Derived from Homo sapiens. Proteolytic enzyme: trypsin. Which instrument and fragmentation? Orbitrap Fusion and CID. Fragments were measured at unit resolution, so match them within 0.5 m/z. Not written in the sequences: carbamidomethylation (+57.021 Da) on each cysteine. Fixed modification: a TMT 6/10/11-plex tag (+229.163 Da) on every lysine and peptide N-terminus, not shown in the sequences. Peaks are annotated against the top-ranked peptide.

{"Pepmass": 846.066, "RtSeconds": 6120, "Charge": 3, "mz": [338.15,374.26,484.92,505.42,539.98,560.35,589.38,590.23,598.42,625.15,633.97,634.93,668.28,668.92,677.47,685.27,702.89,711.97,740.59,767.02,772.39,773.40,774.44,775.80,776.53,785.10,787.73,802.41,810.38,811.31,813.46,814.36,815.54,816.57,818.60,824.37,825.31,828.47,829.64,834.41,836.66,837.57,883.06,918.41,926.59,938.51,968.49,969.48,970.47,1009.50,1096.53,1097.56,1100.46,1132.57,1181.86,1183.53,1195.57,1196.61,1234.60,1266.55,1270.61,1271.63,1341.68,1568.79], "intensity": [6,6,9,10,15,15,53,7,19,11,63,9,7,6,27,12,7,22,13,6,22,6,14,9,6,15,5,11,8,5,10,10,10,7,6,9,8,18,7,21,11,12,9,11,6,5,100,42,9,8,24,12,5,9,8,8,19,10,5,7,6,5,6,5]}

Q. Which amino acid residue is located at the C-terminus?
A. Arginine, symbol R.

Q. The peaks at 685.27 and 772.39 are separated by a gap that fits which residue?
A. The difference is 87.12, which corresponds to serine (S), residue mass 87.03.

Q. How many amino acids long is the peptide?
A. Residue count: 22.

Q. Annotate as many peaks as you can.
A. 968.49: y8; 633.97: b11^2; 969.48: y8 iso1; 677.47: b12^2; 1096.53: y9 or b9; 711.97: b13-H2O^2 or y13-H2O^2; 772.39: y6; 1195.57: b10; 598.42: y4 or b10^2; 785.10: b14^2; 685.27: y5; 505.42: b8^2; 1196.61: b10 iso1; 484.92: y8^2; 883.06: b16^2; 824.37: b15-H2O^2; 775.80: b14-H2O^2; 1183.53: y10; 1009.50: b8; 810.38: b6; 1266.55: b11; 773.40: y6 iso1; 1341.68: y12; 926.59: b17^2; 338.15: y2; 1270.61: y11; 1568.79: b14; 811.31: b6 iso1; 938.51: b7; 1271.63: y11 iso1

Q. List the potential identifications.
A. DSFGSSQASVASSQPVSSEMYR
Assignment confidence: very high, 99%

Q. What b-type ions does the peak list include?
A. b6, b7, b8, b10, b11, b12, b14, b16 and b17.